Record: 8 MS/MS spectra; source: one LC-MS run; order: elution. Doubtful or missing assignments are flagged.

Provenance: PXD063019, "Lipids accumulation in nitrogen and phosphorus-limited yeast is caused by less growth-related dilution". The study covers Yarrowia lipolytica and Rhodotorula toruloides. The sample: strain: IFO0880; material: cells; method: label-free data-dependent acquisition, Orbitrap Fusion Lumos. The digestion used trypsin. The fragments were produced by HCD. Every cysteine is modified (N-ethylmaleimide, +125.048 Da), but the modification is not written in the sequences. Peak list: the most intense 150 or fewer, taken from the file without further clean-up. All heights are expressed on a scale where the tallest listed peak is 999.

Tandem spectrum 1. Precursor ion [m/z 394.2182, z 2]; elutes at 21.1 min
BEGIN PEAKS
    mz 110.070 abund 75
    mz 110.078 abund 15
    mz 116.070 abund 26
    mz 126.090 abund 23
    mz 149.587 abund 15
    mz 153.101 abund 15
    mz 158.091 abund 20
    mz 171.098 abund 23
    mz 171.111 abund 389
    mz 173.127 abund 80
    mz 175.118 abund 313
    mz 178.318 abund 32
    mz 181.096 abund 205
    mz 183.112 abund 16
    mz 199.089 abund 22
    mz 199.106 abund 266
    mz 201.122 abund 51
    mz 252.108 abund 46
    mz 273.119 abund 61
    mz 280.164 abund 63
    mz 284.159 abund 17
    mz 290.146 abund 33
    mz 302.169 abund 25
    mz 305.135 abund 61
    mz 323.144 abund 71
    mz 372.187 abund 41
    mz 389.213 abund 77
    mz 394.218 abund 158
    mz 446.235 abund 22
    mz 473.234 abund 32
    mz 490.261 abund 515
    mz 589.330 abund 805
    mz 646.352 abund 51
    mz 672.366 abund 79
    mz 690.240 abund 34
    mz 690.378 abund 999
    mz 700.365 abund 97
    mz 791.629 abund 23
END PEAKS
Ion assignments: y1-NH3 at 158.091, a2 at 171.111, internal TV-CO at 173.127, y1 at 175.118, b2-H2O at 181.096, internal TV-H2O at 183.112, b2 at 199.106, internal TV at 201.122, y2-NH3 at 273.119, b3-H2O at 280.164, internal TVT-H2O at 284.159, y2 at 290.146, internal TVT at 302.169, y3-NH3 at 372.187, y3 at 389.213, precursor(2+) at 394.218, y4-NH3 at 473.234, y4 at 490.261, y5 at 589.330, y6-H2O at 672.366, y6 at 690.378
Top hit: PTVTVDR
Confidence: 0.98
Modifications: none
Molecular formula: C33H58N10O12
Bond coverage: 6 of 6

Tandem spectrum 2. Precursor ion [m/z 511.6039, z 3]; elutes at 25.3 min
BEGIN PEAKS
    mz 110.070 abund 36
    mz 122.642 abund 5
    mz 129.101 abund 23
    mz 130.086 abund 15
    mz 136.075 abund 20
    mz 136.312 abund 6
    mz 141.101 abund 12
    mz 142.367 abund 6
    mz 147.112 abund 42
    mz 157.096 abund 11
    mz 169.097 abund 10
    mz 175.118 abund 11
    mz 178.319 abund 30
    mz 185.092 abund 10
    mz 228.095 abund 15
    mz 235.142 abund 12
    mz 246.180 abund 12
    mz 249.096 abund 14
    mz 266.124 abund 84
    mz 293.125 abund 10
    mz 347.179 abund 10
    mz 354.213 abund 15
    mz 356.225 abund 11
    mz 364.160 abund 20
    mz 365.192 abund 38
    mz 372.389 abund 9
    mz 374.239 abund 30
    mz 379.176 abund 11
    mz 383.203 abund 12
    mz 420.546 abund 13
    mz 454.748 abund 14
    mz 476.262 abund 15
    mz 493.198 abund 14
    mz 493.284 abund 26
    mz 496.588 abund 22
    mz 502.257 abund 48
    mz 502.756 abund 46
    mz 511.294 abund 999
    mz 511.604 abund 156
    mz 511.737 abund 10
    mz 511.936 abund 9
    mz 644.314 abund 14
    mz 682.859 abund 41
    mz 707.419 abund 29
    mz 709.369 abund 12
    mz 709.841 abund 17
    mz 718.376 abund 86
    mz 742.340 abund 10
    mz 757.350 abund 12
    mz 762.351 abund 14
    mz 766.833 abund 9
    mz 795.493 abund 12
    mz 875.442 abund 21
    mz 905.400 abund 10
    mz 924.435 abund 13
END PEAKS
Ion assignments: -
Top hit: none found

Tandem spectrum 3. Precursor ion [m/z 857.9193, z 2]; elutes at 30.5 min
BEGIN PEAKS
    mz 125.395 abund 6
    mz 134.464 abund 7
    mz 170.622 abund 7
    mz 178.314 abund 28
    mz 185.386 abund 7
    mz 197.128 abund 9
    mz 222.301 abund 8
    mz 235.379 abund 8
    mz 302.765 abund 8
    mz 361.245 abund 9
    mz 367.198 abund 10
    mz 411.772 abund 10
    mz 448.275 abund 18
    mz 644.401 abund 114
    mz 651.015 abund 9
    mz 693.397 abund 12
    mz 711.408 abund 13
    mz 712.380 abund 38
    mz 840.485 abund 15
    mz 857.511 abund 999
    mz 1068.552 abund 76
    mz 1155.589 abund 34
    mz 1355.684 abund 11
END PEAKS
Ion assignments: y7 at 712.380, y11 at 1068.552, y12 at 1155.589, y14 at 1355.684
Top hit: NASSSLSPASTPPQASGR
Confidence: 0.60

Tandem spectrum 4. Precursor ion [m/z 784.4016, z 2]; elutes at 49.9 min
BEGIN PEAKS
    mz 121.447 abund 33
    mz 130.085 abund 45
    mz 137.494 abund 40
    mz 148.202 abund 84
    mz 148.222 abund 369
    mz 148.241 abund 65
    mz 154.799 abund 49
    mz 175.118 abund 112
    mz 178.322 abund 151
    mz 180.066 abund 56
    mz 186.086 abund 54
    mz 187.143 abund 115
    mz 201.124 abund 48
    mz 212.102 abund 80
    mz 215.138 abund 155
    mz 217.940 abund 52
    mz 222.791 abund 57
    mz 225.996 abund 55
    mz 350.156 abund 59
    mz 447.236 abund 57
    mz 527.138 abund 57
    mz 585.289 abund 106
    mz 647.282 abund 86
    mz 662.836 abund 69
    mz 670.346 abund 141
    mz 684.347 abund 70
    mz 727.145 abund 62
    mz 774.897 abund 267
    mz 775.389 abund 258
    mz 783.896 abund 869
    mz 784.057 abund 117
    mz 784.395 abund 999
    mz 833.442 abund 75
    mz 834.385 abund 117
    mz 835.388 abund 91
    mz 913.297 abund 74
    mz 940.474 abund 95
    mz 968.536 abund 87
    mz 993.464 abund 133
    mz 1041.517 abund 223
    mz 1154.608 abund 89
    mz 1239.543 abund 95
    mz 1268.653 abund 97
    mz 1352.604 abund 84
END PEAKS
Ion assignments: y1 at 175.118, a2 at 201.124, y4 at 585.289, y11(2+) at 670.346, y5 at 684.347, y7 at 940.474, y8 at 1041.517, y9 at 1154.608, y10 at 1268.653
Top hit: EVANLTQQVSHWR
Confidence: 0.99
Modifications: none
Molecular formula: C68H106N22O21
Bond coverage: 8 of 12

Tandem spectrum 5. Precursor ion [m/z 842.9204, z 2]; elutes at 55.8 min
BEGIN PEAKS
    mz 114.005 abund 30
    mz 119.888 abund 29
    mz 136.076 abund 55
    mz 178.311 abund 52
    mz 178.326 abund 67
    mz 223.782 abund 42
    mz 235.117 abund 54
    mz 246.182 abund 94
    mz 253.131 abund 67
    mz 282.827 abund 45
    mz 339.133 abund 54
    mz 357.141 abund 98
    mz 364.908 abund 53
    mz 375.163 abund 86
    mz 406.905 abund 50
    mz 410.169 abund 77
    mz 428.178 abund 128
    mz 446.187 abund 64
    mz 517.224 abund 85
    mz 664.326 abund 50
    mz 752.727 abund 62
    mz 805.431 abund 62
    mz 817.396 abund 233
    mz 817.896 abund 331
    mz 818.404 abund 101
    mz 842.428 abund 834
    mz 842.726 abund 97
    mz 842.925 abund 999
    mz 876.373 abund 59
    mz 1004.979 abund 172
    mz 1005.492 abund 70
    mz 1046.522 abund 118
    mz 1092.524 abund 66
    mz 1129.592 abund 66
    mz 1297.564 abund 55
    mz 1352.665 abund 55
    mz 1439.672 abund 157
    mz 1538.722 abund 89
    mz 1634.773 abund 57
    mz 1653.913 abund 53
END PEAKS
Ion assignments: -
Top hit: unknown

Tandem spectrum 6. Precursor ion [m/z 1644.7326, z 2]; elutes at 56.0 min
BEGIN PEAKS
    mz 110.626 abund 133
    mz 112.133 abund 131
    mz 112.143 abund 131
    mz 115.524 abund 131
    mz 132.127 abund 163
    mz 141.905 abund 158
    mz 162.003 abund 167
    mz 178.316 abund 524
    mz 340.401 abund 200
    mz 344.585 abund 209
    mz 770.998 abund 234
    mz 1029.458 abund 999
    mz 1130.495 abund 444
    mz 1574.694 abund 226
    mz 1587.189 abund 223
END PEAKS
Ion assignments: b11 at 1029.458, y12 at 1130.495, y18 at 1574.694
Top hit: TIVDDGEQGGGIWNGSGAGGSGSVTPEGEEAGGAGR
Confidence: 0.60

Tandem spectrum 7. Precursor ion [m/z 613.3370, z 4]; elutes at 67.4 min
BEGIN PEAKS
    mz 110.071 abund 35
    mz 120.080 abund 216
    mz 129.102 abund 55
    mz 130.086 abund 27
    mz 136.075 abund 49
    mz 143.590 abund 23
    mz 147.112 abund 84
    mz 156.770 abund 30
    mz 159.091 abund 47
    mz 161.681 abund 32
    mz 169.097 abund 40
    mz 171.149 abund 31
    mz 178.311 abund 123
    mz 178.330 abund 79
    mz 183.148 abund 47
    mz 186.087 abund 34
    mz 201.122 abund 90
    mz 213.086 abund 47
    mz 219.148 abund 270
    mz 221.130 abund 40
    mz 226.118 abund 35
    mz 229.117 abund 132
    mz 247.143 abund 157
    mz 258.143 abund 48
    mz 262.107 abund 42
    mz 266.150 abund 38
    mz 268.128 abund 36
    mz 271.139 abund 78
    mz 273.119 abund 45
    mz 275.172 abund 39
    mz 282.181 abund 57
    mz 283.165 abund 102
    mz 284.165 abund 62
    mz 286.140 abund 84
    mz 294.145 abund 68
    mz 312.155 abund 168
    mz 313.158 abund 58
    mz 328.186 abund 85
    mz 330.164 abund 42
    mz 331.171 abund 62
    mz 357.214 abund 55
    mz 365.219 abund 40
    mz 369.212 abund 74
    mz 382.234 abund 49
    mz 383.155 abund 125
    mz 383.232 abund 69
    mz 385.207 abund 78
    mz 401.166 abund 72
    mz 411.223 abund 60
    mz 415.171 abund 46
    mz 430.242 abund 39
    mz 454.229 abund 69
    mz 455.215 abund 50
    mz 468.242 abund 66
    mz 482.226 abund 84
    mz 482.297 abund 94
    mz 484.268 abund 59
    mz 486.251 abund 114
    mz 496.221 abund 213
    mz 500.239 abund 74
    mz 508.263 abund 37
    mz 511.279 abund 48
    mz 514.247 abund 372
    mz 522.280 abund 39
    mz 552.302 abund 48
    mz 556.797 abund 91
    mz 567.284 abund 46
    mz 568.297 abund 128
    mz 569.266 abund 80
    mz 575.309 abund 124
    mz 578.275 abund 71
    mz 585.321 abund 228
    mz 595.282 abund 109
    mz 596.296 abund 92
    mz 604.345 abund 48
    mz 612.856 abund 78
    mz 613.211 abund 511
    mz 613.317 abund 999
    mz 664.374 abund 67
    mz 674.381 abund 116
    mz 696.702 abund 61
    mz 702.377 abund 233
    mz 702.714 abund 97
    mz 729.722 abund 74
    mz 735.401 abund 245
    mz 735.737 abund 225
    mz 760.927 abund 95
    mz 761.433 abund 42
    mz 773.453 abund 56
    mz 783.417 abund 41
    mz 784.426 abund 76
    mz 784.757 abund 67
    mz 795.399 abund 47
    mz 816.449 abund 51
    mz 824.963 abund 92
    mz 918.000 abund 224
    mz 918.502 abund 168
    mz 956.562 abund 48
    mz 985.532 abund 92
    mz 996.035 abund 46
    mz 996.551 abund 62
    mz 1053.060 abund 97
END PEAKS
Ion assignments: immonium H at 110.071, immonium F at 120.080, y1-H2O at 129.102, y1-NH3 at 130.086, y1 at 147.112, immonium W at 159.091, a2 at 219.148, b2 at 247.143, internal VNG at 271.139, b5-NH3 at 500.239, internal VHRD at 508.263, y18(3+) at 664.374, y12-NH3(2+) at 674.381, y19(3+) at 702.377, y19(3+) M+1 at 702.714, y20(3+) at 735.401, y20(3+) M+1 at 735.737, y14(2+) at 760.927, y14(2+) M+1 at 761.433, y21(3+) at 784.426, y21(3+) M+1 at 784.757, y15-NH3(2+) at 816.449, y15(2+) at 824.963, y16(2+) at 918.000, y16(2+) M+1 at 918.502, y9 at 956.562, y18(2+) at 996.035, y19(2+) at 1053.060
Top hit: VFVNGVWQGVHRDPAQLVSTIK
Confidence: 0.90
Modifications: none
Molecular formula: C112H176N32O30
Bond coverage: 9 of 21

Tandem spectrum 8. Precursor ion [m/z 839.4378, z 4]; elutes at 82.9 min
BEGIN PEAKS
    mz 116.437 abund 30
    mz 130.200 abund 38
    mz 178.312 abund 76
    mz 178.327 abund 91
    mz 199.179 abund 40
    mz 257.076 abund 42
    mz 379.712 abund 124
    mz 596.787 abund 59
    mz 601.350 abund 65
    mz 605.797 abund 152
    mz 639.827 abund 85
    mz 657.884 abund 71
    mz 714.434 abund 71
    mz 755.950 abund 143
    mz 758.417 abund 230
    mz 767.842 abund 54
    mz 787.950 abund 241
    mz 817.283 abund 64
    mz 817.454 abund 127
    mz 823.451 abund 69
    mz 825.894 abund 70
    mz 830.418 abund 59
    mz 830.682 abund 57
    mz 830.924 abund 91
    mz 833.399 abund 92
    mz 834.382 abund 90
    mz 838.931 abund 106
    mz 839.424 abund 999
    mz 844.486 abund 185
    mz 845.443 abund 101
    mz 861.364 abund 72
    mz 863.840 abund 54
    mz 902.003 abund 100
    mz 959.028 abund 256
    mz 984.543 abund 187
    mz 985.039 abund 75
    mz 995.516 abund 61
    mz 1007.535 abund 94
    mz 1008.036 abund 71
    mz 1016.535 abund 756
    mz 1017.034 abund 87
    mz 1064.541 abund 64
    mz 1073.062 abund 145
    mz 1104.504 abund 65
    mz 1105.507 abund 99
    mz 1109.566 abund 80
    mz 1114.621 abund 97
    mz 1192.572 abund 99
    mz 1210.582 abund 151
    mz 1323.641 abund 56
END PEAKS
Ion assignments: -
Top hit: none found